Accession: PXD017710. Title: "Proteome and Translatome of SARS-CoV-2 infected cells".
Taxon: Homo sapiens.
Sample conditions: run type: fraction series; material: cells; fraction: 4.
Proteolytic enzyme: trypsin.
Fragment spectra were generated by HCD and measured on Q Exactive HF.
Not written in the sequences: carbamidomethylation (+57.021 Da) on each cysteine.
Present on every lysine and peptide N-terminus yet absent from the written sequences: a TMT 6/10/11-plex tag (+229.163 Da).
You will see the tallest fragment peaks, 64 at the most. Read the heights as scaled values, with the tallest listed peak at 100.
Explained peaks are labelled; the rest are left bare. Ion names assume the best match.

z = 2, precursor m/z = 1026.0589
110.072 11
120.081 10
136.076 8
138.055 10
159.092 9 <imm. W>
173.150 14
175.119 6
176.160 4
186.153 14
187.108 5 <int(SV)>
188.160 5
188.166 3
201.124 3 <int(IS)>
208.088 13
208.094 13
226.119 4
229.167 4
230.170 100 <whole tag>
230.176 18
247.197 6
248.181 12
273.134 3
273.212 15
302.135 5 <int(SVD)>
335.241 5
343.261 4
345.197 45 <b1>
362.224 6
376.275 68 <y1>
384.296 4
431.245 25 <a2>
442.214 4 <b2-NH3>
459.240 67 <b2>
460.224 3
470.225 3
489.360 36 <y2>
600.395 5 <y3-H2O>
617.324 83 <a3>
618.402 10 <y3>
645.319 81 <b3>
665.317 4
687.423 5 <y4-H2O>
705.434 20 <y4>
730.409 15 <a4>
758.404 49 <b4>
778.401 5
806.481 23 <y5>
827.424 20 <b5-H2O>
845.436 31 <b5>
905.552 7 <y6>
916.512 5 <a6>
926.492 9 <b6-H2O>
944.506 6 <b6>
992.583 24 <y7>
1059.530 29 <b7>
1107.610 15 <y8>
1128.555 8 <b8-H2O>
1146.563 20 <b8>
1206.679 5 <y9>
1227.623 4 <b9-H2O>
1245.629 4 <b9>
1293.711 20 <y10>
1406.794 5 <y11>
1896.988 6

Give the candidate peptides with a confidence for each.
1. DNWISVDSVTSEIK	high, 99%

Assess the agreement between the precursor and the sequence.
The calculated m/z comes out at 1026.0567, for an error of +2.2 ppm.

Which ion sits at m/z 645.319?
That peak, m/z 645.319, is b3: the first 3 residues (DNW), charge 1+.